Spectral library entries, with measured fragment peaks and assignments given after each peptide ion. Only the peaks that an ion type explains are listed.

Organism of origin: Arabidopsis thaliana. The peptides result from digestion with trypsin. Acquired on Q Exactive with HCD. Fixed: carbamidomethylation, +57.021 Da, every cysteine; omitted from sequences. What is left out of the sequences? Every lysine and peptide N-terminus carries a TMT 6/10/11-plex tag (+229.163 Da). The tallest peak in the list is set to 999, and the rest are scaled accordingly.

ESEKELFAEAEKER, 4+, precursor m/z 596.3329
[175.119, 548] = y1
[230.170, 999] = cleaved tag
[331.213, 357] = y3^2
[431.254, 753] = y5^2
[531.296, 402] = b5^2
[587.841, 404] = b6^2
[652.360, 296] = b7-H2O^2
[661.370, 404] = b7^2
[675.378, 336] = y13^3
[696.894, 389] = b8^2
[736.734, 706] = b13^3
[761.413, 927] = b9^2
Conf.: 99%

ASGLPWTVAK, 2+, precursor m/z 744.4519
[230.170, 999] = cleaved tag
[273.210, 140] = a1
[301.205, 162] = b1
[376.274, 834] = y1
[388.240, 91] = b2
[445.258, 351] = b3
[447.313, 352] = y2
[530.347, 421] = a4
[546.379, 201] = y3
[558.343, 618] = b4
[647.424, 220] = y4
[833.500, 113] = y5
[930.560, 852] = y6
[942.507, 119] = b7
[1187.686, 106] = y9
Conf.: 99%

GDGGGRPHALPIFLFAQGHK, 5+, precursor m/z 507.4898
[110.071, 82] = imm H
[120.081, 270] = imm F
[183.149, 378] = int LP-CO
[211.144, 197] = int LP
[219.113, 47] = int FA
[230.170, 164] = cleaved tag
[233.164, 227] = int IF-CO
[257.171, 96] = y2^2
[261.159, 254] = int IF
[285.682, 78] = y3^2
[321.836, 238] = b8^3
[341.197, 149] = y4-NH3^2
[345.515, 113] = b9^3
[347.172, 48] = int FAQ
[349.709, 86] = y4^2
[358.211, 150] = int PIF
[365.195, 73] = b6^2
[376.275, 426] = y1
[383.210, 40] = b10^3
[385.229, 215] = y5^2
[402.218, 130] = b2
[408.228, 71] = int FLF
[413.720, 78] = b7^2
[458.763, 321] = y6^2
[471.297, 49] = int LPIF
[473.738, 83] = b8-NH3^2
[482.251, 845] = b8^2
[509.256, 59] = b9-NH3^2
[513.334, 264] = y2
[515.304, 215] = y7^2
[517.769, 936] = b9^2
[570.356, 573] = y3
[574.311, 999] = b10^2
[580.328, 40] = y8-NH3^2
[588.839, 317] = y8^2
[622.839, 140] = b11^2
[645.382, 88] = y9^2
[679.380, 203] = b12^2
[681.386, 138] = y4-NH3
[693.908, 56] = y10^2
[698.414, 210] = y4
[752.917, 95] = b13^2
[769.450, 299] = y5
[916.521, 170] = y6
Conf.: 99%

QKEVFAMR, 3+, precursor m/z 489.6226
[120.081, 64] = imm F
[158.092, 214] = y1-NH3
[175.119, 999] = y1
[230.170, 728] = cleaved tag
[289.132, 147] = y2-NH3
[330.230, 69] = a1
[358.228, 261] = b1
[422.768, 420] = b3^2
[472.302, 475] = b4^2
[483.954, 86] = p-NH3^3
[524.265, 133] = y4
[545.837, 688] = b5^2
[555.319, 145] = y7^2
[581.355, 691] = b6^2
[623.334, 167] = y5
[752.372, 76] = y6
Conf.: 99%

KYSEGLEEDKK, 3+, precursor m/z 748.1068
[230.170, 999] = cleaved tag
[367.270, 996] = y2^2
[376.275, 212] = y1
[424.784, 185] = y3^2
[483.786, 80] = b4^2
[489.305, 222] = y4^2
[512.296, 100] = b5^2
[553.826, 92] = y5^2
[568.840, 72] = b6^2
[587.428, 276] = b1
[633.361, 106] = b7^2
[638.879, 267] = y7^2
[697.875, 76] = b8^2
[733.540, 347] = y2
[742.105, 426] = p-H2O^3
[750.490, 94] = b2
[755.395, 170] = b9^2
[828.448, 230] = y10^2
[837.523, 62] = b3
[848.567, 103] = y3
[934.026, 104] = b10^2
[966.560, 252] = b4
[977.605, 101] = y4
[1023.584, 75] = b5
[1106.654, 60] = y5
[1265.714, 69] = b7
Conf.: 99%